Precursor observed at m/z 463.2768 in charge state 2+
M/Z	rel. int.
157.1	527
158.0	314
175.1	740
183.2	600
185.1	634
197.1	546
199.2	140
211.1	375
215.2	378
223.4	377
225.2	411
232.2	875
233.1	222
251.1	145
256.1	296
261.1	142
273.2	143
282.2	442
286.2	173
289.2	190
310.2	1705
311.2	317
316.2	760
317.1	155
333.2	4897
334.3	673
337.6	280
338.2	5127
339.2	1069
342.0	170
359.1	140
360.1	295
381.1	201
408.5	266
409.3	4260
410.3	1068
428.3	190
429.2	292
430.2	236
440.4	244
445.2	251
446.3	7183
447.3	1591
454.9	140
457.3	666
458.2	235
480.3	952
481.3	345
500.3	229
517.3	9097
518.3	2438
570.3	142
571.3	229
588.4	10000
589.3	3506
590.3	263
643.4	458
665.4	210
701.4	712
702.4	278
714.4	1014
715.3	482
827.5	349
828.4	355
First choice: (pyro)-QLIAAITGR [99%]
Modified residues: cyclisation to pyroglutamate on the N-terminus
Precursor error: -0.2 ppm
Bonds covered: 7 of 8
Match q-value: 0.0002
Precursor neutral mass: 924.539 Da
Order not fixed by the main ion series: Q1-L2
Annotation:
157.1	y1-H2O
175.1	y1
197.1	a2
225.2	b2
232.2	y2
310.2	a3
316.2	y3-NH3
333.2	y3
338.2	b3
409.3	b4
410.3	b4 isotope
428.3	y4-H2O
429.2	y4-NH3
446.3	y4
447.3	y4 isotope
480.3	b5
481.3	b5 isotope
500.3	y5-NH3
517.3	y5
518.3	y5 isotope
571.3	y6-NH3
588.4	y6
589.3	y6 isotope
701.4	y7
702.4	y7 isotope

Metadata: Experimental condition: organism: enrichment culture (Acetobacterium wieringae and Comamonas sp.); material: cells; medium: H2/bicarbonate minimal medium; treatment: no isoprene; time: 10 days. Protease used: trypsin. For these measurements the instrument was Orbitrap Fusion Lumos and fragmentation was done by HCD. Low-resolution MS/MS; allow 0.5 m/z on fragment masses.